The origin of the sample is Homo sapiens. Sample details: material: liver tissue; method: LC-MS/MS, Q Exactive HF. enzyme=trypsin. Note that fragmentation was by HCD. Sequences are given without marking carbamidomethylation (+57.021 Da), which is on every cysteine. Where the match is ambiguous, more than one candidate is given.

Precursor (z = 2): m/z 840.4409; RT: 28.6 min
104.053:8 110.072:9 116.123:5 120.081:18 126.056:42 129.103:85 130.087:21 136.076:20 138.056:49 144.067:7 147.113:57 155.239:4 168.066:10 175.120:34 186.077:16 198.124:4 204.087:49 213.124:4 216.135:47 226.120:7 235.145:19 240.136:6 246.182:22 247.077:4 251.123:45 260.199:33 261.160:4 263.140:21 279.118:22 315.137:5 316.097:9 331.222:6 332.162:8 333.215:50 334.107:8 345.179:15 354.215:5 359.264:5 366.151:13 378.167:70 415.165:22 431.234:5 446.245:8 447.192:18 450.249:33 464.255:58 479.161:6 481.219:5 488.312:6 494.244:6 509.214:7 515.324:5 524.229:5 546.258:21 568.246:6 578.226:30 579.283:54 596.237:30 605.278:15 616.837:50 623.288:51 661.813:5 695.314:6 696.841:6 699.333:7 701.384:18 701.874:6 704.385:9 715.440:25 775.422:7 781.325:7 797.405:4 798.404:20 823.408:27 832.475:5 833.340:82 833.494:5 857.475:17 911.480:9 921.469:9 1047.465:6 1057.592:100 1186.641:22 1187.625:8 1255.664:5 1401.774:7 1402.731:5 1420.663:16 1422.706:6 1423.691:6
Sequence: MFSKEPQKSEEVLK (99%)
Modifications: none
Chemical formula: C74H122N18O24S
Theoretical neutral mass: 1678.8600 Da
Share of listed intensity explained: 33%
Bonds covered: 10 of 13
Species: Homo sapiens
Observed mass: 1678.867 Da
Order not shown by the fragments: M1-F2, P6-Q7, S9-E10
What each peak is: 147.113 y1, 260.199 y2, 359.264 y3, 488.312 y4, 704.385 y6, 832.475 y7, 1057.592 y9, 1186.641 y10, 1401.774 y12, 701.384 y12²⁺, 279.118 b2, 366.151 b3, 494.244 b4, 623.288 b5, 1420.663 b12, 129.103 y1-H2O, 130.087 y1-NH3, 605.278 b5-H2O, 251.123 a2, 345.179 internal SKE, 354.215 internal PQK, 699.333 internal PQKSEE, 104.053 imm M, 120.081 imm F